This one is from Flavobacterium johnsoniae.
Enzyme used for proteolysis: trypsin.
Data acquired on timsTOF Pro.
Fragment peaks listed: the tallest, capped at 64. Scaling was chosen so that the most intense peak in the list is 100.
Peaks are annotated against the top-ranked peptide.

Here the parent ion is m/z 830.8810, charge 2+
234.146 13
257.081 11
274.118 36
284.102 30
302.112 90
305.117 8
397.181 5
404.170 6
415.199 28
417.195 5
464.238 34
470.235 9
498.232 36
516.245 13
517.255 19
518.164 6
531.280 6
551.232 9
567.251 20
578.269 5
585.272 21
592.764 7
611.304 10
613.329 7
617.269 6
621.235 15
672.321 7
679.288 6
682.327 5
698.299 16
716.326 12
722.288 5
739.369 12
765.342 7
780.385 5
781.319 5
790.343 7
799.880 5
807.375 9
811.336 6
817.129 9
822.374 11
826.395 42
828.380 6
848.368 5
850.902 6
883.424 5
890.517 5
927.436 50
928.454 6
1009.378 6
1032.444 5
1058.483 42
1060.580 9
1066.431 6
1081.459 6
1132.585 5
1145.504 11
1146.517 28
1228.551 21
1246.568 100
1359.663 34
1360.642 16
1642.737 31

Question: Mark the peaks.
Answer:
- 234.146: y2
- 274.118: a2
- 284.102: b2-18
- 302.112: b2
- 397.181: b3-18
- 415.199: b3
- 464.238: y4
- 498.232: b4-18
- 516.245: b4
- 585.272: b5-18
- 611.304: y5
- 739.369: y6
- 822.374: precursor-17^2
- 826.395: y7
- 927.436: y8
- 1032.444: b9-18
- 1058.483: y9
- 1145.504: y10
- 1228.551: y11-18
- 1246.568: y11
- 1359.663: y12

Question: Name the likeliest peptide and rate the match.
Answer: DWITSMTSQFTESK
How sure: 99%

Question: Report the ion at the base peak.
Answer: The peak at m/z 1246.568 is y11: the last 11 residues (TSMTSQFTESK), charge 1+.